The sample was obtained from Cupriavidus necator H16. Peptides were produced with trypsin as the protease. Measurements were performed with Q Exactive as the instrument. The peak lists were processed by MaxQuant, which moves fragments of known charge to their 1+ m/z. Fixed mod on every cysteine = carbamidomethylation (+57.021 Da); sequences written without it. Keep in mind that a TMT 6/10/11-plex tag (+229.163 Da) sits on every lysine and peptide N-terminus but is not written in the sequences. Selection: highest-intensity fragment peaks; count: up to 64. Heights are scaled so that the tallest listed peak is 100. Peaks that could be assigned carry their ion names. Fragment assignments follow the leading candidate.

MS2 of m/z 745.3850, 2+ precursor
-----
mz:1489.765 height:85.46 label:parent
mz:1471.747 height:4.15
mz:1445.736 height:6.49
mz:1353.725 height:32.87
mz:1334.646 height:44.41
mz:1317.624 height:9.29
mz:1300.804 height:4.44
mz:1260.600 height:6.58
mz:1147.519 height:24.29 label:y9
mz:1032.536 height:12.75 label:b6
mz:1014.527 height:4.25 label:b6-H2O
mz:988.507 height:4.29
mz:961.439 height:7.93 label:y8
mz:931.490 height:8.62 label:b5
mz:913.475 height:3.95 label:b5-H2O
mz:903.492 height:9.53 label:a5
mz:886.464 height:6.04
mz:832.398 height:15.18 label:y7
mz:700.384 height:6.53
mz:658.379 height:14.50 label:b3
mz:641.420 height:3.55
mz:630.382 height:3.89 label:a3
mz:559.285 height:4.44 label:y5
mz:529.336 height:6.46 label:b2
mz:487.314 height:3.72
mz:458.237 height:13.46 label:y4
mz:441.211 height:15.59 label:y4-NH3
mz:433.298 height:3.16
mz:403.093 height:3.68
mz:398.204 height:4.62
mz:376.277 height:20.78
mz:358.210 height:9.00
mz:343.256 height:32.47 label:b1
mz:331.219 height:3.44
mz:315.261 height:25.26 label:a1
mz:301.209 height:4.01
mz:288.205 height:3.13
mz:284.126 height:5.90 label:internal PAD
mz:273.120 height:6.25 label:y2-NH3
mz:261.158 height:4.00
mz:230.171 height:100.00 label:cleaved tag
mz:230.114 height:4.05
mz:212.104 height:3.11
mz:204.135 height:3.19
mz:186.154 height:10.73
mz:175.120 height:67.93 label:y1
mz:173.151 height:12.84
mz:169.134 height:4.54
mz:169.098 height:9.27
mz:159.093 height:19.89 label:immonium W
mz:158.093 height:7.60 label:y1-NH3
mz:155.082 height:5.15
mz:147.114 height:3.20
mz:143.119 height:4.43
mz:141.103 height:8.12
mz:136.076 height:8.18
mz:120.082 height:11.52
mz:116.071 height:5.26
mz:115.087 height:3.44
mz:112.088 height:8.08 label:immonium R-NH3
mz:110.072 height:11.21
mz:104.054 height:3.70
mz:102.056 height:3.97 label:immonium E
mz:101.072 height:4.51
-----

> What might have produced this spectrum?
IWESWTPADR 0.99

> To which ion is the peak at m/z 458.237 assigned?
Ion y4 is the peak at m/z 458.237: the last 4 residues (PADR), charge 1+.